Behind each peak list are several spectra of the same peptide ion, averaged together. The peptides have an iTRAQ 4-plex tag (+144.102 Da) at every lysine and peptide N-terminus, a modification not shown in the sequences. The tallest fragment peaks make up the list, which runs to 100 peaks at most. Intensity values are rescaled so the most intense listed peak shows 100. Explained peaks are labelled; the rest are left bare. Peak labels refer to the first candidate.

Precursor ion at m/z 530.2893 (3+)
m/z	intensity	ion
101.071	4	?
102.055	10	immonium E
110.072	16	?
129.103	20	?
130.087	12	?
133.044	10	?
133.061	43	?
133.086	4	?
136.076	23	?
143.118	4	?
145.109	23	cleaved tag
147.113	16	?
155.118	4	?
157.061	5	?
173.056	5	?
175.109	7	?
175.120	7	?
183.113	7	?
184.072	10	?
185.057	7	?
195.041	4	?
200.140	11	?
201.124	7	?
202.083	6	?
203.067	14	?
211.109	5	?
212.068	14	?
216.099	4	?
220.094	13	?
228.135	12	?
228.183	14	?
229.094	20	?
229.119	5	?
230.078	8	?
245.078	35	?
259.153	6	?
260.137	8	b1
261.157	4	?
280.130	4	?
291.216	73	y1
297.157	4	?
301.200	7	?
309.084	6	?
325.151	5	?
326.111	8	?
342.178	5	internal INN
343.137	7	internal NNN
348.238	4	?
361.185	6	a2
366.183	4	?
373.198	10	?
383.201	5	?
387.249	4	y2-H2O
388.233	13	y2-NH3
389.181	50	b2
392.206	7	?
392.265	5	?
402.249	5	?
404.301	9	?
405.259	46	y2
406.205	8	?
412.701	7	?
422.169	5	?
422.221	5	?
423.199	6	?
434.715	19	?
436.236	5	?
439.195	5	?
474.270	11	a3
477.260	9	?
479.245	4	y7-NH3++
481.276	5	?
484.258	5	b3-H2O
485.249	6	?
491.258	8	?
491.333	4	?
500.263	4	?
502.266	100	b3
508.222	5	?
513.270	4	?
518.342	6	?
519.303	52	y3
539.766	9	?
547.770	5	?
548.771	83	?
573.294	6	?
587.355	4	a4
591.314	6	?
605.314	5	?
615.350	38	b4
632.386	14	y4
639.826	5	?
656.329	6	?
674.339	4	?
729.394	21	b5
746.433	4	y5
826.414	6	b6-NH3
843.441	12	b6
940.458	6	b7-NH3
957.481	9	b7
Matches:
  DEIINNNLNNK, 0.99
Modified residues: only the fixed ones
Bond coverage: 10 of 10
Order not fixed by the main ion series: none

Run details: The specimen is from Plasmodium falciparum. How were the ions fragmented? By HCD.